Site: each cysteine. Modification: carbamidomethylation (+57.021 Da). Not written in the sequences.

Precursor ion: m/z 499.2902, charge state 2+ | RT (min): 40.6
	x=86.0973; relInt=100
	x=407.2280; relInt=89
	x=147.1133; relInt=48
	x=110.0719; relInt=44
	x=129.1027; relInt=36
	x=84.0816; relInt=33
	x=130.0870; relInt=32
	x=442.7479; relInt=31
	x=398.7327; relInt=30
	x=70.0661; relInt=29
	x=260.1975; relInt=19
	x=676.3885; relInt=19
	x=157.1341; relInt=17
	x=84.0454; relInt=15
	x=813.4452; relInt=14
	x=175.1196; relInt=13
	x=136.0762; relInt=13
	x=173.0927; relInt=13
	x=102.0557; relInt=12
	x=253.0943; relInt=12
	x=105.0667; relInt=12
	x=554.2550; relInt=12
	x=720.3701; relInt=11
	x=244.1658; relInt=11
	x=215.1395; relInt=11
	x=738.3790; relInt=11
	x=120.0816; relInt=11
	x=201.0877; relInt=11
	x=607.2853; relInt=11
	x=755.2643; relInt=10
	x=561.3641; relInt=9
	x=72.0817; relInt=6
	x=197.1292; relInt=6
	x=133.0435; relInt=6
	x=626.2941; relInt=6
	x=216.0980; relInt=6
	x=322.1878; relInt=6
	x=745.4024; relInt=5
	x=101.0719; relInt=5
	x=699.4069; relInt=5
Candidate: LAHDTSILK
Posterior probability: 99%
Formula: C44H76N12O14; Monoisotopic mass: 996.5604 Da; Cleavages seen: 6 of 8; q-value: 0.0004; Protein match: Proliferation marker protein Ki-67 (Mki67, E9PVX6); Position in protein: 2877-2885; Taxon: Mus musculus; Order not fixed by the main ion series: T5-I7
Fragment assignments: 147.1133 is y1 | 260.1975 is y2 | 561.3641 is y5 | 676.3885 is y6 | 813.4452 is y7 | 407.2280 is y7 2+ | 442.7479 is y8 2+ | 322.1878 is b3 | 738.3790 is b7 | 129.1027 is y1-H2O | 130.0870 is y1-NH3 | 607.2853 is b6-H2O | 720.3701 is b7-H2O | 157.1341 is a2 | 253.0943 is internal HD | 84.0816 is immonium K-NH3 | 86.0973 is immonium L/I | 110.0719 is immonium H

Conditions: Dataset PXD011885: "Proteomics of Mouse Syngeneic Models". Origin (species): Mus musculus. Recorded for this sample: strain: EL4; tumor type: T cell lymphoma; extract: membrane-enriched fraction. Digested with trypsin. Instrument: Q Exactive; fragmentation: HCD.